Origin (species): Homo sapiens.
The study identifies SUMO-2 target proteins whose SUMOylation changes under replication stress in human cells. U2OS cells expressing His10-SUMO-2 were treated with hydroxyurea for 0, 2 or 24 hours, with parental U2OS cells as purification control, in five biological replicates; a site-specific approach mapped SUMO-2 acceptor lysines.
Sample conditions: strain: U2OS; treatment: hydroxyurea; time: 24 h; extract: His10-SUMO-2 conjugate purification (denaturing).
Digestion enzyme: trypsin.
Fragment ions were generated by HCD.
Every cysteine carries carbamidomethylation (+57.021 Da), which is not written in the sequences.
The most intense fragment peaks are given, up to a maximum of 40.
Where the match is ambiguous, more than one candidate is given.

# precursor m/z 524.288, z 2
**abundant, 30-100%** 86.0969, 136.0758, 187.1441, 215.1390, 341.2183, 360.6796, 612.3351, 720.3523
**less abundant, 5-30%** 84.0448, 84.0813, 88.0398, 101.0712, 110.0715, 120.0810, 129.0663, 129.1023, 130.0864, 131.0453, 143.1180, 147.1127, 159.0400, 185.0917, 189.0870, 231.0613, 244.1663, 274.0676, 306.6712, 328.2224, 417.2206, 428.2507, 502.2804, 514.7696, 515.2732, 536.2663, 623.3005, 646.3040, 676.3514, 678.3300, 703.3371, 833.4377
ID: TLLPSTSNSK [0.99]
Mods: none; Formula: C44H78N12O17; Calculated mass: 1046.5608 Da; Protein: MAX gene-associated protein (MGA, Q8IWI9); Position in protein: 1493-1502; Precursor neutral mass: 1046.561 Da; Order not shown by the fragments: T1-L2, T6-S9
What each peak is: {"b2": 215.1390, "y7": 720.3523, "a2": 187.1441, "Imm-L/I": 86.0969, "y7 2+": 360.6796, "y1-H2O": 129.1023, "y1": 147.1127, "y6": 623.3005, "y8": 833.4377, "Imm-K-NH3": 84.0813, "y1-NH3": 130.0864, "y5": 536.2663, "b3": 328.2224, "y8 2+": 417.2206, "int. PS": 185.0917, "int. ST": 189.0870}